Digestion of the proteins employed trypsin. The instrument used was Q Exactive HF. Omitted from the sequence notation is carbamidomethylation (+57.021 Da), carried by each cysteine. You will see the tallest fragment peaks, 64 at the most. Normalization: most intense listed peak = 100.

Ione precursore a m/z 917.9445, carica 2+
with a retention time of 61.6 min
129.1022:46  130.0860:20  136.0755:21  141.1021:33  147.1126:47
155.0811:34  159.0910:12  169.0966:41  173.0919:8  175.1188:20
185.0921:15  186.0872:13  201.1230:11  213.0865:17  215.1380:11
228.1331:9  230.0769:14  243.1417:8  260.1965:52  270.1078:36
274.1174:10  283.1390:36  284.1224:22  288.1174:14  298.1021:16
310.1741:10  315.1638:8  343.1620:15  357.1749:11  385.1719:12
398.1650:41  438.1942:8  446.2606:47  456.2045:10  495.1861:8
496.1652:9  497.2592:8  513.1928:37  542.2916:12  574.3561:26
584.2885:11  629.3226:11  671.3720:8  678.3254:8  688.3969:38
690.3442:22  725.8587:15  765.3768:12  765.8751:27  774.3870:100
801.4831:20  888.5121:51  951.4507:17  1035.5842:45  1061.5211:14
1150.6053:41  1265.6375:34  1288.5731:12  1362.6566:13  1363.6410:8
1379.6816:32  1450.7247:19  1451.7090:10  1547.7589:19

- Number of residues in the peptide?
  Length: 17 residues.

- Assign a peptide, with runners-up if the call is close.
  ATDPANDDFSLNKGELK
Certainty: 99%

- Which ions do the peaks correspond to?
  y1-18: 129.1022
y1-17: 130.0860
int(PA-28): 141.1021
y1: 147.1126
b2-18: 155.0811
int(PA): 169.0966
b2: 173.0919
int(DP-28): 185.0921
int(AN): 186.0872
int(SL): 201.1230
int(DP): 213.0865
int(LN): 228.1331
int(ND): 230.0769
y2: 260.1965
b3-18: 270.1078
int(PAN): 283.1390
int(DPA): 284.1224
b3: 288.1174
int(SLN): 315.1638
a4: 357.1749
b4: 385.1719
int(DPAN): 398.1650
b5-18: 438.1942
y4: 446.2606
b5: 456.2045
int(PANDD): 513.1928
y5: 574.3561
y6-17: 671.3720
y6: 688.3969
y12(2+): 690.3442
y13(2+): 725.8587
y14-18(2+): 765.3768
y14-17(2+): 765.8751
y14(2+): 774.3870
y7: 801.4831
y8: 888.5121
y9: 1035.5842
y10: 1150.6053
y11: 1265.6375
y12-17: 1362.6566
y12: 1379.6816
y13: 1450.7247
y14: 1547.7589

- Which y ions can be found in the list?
  y1, y2, y4, y5, y6, y7, y8, y9, y10, y11, y12, y13 and y14.

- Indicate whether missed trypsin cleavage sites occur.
  No cut occurred after K13, so the count is 1.

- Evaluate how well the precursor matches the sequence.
  Since the calculated m/z is 917.9445, the error works out to 0.0 ppm.